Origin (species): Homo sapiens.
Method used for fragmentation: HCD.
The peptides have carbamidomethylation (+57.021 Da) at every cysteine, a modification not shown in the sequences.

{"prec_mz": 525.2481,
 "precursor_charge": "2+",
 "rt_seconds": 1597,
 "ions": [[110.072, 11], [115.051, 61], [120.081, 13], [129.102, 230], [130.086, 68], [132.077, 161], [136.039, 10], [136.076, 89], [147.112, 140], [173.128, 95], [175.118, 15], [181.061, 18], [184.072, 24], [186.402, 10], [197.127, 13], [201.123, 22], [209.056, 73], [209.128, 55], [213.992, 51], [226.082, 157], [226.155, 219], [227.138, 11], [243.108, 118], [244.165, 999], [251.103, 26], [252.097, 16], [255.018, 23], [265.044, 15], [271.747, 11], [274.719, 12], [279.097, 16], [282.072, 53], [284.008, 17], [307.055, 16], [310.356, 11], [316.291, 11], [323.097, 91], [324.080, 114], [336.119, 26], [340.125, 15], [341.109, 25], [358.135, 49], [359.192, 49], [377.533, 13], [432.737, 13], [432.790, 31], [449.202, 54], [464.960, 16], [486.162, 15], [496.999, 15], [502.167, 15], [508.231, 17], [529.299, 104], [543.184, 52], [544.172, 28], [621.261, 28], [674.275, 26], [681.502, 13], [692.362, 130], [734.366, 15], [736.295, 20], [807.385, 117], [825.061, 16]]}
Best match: NQDYGLDPK, 0.99
Modified residues: none | Formula: C45H68N12O17 | Calculated mass: 1048.4825 Da | Bond coverage: 6 of 8 | From protein: Fumarate hydratase, mitochondrial (FH, P07954) | Taxon: Homo sapiens
Explained peaks:
129.102	y1-H2O+
130.086	y1-NH3+
136.076	immonium Y
147.112	y1+
226.082	b2-NH3+
226.155	y2-H2O+
227.138	y2-NH3+
243.108	b2+
244.165	y2+
251.103	int DY-CO
279.097	int DY
336.119	int DYG
340.125	b3-H2O+
341.109	b3-NH3+
358.135	b3+
359.192	y3+
449.202	int DYGL
529.299	y5+
674.275	b6-NH3+
692.362	y6+
807.385	y7+